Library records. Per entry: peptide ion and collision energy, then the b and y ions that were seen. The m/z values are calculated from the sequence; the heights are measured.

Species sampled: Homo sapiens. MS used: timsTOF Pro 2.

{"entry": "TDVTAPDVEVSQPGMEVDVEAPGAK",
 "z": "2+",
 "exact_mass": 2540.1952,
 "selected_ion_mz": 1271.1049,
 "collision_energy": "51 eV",
 "peak_mz": [372.224,488.235,572.304,786.399,928.426,1027.494,1242.585],
 "int": [100,97,81,10,81,70,10],
 "assignment": ["y4","b5","y6","y8","b9","b10","b12"]}

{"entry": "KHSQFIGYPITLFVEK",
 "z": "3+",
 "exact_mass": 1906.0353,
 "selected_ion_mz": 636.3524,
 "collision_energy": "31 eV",
 "peak_mz": [375.224,399.716,473.784,481.248,481.252,522.292,529.775,555.316,586.317,628.320,635.376,636.840,640.368,736.424,741.404,766.917,798.426,821.448,849.508,880.972,946.561,961.489,1109.624,1166.646,1171.626,1631.894],
 "int": [30,62,81,56,25,28,21,33,33,15,31,30,17,18,18,16,57,26,41,26,43,100,16,30,10,3],
 "assignment": ["y3","b7++","y8++","b8++","b4","y4","b9++","y9++","b10++","b5","y5","b11++","y11++","y6","b6","b13++","b7","y14++","y7","b15++","y8","b8","y9","y10","b10","b14"]}

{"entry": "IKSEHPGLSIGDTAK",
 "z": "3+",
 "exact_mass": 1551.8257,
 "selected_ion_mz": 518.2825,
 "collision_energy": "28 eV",
 "peak_mz": [319.198,475.259,479.764,491.246,548.293,595.320,604.330,612.815,617.825,656.331,691.362,692.373,703.867,720.378,804.446,861.468,862.478,958.520],
 "int": [57,66,69,83,65,52,40,9,58,25,49,45,50,100,26,46,38,90],
 "assignment": ["y3","b9++","y10++","y5","y11++","b5","y6","y12++","b12++","y13++","y7","b6","b14++","y14++","y8","y9","b8","y10"]}

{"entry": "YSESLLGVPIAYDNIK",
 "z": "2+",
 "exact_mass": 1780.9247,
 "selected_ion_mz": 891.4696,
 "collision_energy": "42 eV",
 "peak_mz": [467.177,489.267,580.261,652.330,693.345,723.367,750.367,836.451,849.435,933.504,1032.572,1059.572,1089.594,1202.678,1315.762,1402.794,1531.837],
 "int": [39,34,28,28,30,37,17,29,15,100,68,18,30,34,18,16,41],
 "assignment": ["b4","y4","b5","y5","b6","y6","b7","y7","b8","y8","y9","b10","y10","y11","y12","y13","y14"]}

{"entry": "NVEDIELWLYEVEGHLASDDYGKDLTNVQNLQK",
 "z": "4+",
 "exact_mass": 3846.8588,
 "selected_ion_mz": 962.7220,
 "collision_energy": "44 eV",
 "peak_mz": [214.119,343.161,388.255,458.188,502.298,571.272,630.357,700.315,729.425,760.907,813.399,818.420,843.468,954.969,999.478,1005.994,1011.511,1049.510,1057.600,1080.040,1108.551,1172.627,1173.072,1222.606,1275.626,1287.128,1300.722,1357.743,1368.659,1425.201],
 "int": [56,44,50,72,5,42,58,100,42,71,29,49,32,72,42,63,54,32,28,13,29,5,45,62,6,47,26,48,57,41],
 "assignment": ["b2","b3","y3","b4","y4","b5","y5","b6","y6","y13++","b7","y14++","y7","y17++","b8","b17++","y18++","b18++","y9","y19++","y20++","y10","y21++","y22++","b10","y23++","y11","y12","y24++","y25++"]}

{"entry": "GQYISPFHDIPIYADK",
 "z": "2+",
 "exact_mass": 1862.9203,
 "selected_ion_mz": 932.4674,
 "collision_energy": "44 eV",
 "peak_mz": [262.140,349.151,462.235,496.240,549.267,609.324,706.377,819.461,930.447,934.488,1045.474,1158.558,1218.615,1255.611,1315.668,1368.695,1402.700],
 "int": [55,67,55,67,25,56,100,50,40,23,55,56,36,20,25,58,32],
 "assignment": ["y2","b3","b4","y4","b5","y5","y6","y7","b8","y8","b9","b10","y10","b11","y11","b12","y12"]}

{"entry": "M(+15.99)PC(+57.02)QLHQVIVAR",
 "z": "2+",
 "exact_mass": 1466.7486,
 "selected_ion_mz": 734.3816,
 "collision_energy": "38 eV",
 "peak_mz": [557.377,646.269,783.328,822.494,911.386,935.578,1223.668,1320.720],
 "int": [100,33,47,52,26,93,43,73],
 "assignment": ["y5","b5","b6","y7","b7","y8","y10","y11"]}

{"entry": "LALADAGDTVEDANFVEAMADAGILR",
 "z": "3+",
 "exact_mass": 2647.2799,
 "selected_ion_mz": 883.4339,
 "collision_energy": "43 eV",
 "peak_mz": [369.250,529.346,555.314,644.373,715.410,727.362,828.410,846.450,917.487,927.478,1046.530,1047.494,1056.521,1145.598,1356.628],
 "int": [65,57,59,70,43,53,55,100,28,47,35,62,82,44,27],
 "assignment": ["b4","y5","b6","y6","y7","b8","b9","y8","y9","b10","y10","y20++","b11","y11","b14"]}

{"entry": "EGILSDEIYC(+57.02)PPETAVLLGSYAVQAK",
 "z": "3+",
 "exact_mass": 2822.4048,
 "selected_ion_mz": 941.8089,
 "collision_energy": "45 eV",
 "peak_mz": [218.150,300.155,346.208,413.239,445.277,500.271,516.314,525.303,615.298,679.377,725.401,744.341,766.409,773.927,822.454,823.431,857.425,902.469,936.515,1020.488,1040.543,1049.599,1148.667,1180.519,1219.704,1277.572,1320.752,1449.795,1503.667,1546.848,1643.900,1675.752],
 "int": [12,6,12,12,10,5,5,9,5,9,5,17,34,6,19,100,14,5,43,13,6,17,8,21,2,4,5,2,2,6,9,5],
 "assignment": ["y2","b3","y3","b4","y4","b5","y5","y10++","b6","y6","y14++","b7","y7","y15++","y16++","y8","b8","y17++","y9","b9","y19++","y10","y11","b10","y12","b11","y13","y14","b13","y15","y16","b15"]}

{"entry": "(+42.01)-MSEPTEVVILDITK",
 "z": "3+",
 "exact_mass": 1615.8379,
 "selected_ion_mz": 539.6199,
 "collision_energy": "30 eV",
 "peak_mz": [589.356,801.508,816.344],
 "int": [43,7,100],
 "assignment": ["y5","y7","b7"]}

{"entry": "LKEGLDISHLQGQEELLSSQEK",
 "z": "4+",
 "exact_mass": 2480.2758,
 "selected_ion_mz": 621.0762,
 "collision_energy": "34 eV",
 "peak_mz": [246.127,371.229,404.214,428.250,491.246,497.272,541.334,578.278,617.843,646.354,656.361,691.362,710.383,769.445,774.904,804.446,839.426,856.477,895.968,933.489,952.510,993.536,1106.620,1234.679],
 "int": [25,39,35,28,50,65,40,26,48,33,28,100,32,21,80,34,63,18,41,35,33,22,38,20],
 "assignment": ["y4++","b3","y3","b4","y4","b9++","b5","y5","b11++","b12++","b6","y6","b13++","b7","b14++","y7","b15++","b8","b16++","y8","b17++","b9","b10","b11"]}